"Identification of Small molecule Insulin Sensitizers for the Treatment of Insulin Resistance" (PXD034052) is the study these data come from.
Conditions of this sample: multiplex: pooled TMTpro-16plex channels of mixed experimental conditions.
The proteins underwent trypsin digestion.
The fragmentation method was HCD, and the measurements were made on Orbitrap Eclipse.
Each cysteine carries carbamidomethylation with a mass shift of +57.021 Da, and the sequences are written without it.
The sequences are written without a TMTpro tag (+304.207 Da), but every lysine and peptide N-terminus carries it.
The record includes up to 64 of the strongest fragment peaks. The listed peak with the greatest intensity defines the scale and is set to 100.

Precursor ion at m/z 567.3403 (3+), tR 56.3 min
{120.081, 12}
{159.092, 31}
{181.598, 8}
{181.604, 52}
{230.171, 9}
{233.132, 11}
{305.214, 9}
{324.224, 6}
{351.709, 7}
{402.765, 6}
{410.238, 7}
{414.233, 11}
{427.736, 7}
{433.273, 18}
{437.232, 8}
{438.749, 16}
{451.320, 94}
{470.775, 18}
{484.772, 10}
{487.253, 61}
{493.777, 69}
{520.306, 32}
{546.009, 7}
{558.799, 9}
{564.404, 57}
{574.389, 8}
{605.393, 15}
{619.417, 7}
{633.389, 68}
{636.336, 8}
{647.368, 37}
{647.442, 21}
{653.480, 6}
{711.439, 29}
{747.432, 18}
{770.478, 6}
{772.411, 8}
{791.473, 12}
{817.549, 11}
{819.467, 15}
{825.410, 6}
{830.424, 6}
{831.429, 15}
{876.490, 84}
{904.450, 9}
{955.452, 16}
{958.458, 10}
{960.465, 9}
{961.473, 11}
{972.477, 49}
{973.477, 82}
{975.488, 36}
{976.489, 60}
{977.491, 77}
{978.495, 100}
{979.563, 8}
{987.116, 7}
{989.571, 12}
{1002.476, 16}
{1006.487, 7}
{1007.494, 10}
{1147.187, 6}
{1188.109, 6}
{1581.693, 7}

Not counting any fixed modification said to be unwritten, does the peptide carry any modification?
Yes. To be listed: oxidation on M7.

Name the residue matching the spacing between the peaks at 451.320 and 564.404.
The observed gap, 113.084, agrees with the residue mass of leucine or isoleucine (L/I), 113.084.

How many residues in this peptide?
It contains 9 residues.

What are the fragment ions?
| m/z | ion |
|---|---|
| 451.320 | y(1) |
| 564.404 | y(2) |
| 711.439 | y(3) |
| 433.273 | b(1) |
| 520.306 | b(2) |
| 633.389 | b(3) |
| 819.467 | b(4) |
| 876.490 | b(5) |
| 989.571 | b(6) |
| 647.442 | y(3)-CH4SO |
| 817.549 | y(5)-CH4SO |
| 605.393 | a(3) |
| 791.473 | a(4) |
| 546.009 | precursor-CH4SO³⁺ |
| 159.092 | immonium W |
| 305.214 | tag ion |

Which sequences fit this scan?
QSLWGLM(ox)IK
Estimated confidence: 0.99